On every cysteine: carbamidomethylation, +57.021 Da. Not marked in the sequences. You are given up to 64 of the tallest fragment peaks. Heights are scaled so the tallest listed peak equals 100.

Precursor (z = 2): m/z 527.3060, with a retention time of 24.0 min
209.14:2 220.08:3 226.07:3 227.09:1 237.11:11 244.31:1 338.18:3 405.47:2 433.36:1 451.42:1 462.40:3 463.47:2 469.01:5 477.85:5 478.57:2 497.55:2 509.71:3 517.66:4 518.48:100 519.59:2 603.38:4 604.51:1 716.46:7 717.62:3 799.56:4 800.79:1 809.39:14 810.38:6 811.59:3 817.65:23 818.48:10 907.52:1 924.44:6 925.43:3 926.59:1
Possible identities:
1. VHTLGQTAVK (prob. 99%)
PTMs: none
Molecular formula: C46H80N14O14
Calculated mass: 1052.5978 Da
Explained intensity: 71%
Backbone bonds with an ion: 5 of 9
From protein: Probable cytosol aminopeptidase (pepA, A0A7V9Z7X7)
Position in protein: 62-71
Species: Thermaerobacillus caldiproteolyticus
Interpreted peaks: a2 at 209.14, b2 at 237.11, b3 at 338.18, y9^2+ at 477.85, precursor-H2O^2+ at 518.48, y6 at 603.38, y6 isotope at 604.51, y7 at 716.46, y7 isotope at 717.62, y8-H2O at 799.56, y8 at 817.65, y8 isotope at 818.48, b9 at 907.52

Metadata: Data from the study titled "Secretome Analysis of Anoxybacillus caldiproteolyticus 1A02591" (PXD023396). This one is from Thermaerobacillus caldiproteolyticus. Sample conditions: strain: 1A02591; material: culture supernatant (secretome); medium: casein medium (0.3% casein, 0.2% yeast extract, artificial seawater, pH 7.5); time: 12 h growth at 55°C; extract: TCA/acetone precipitated proteins, trypsin digest; genome: JAEILW000000000. Protein digestion was performed with trypsin. Mass spectrometer: LTQ Orbitrap Elite. Fragmentation method: CID. Fragment masses are of low resolution, good to about 0.5 m/z.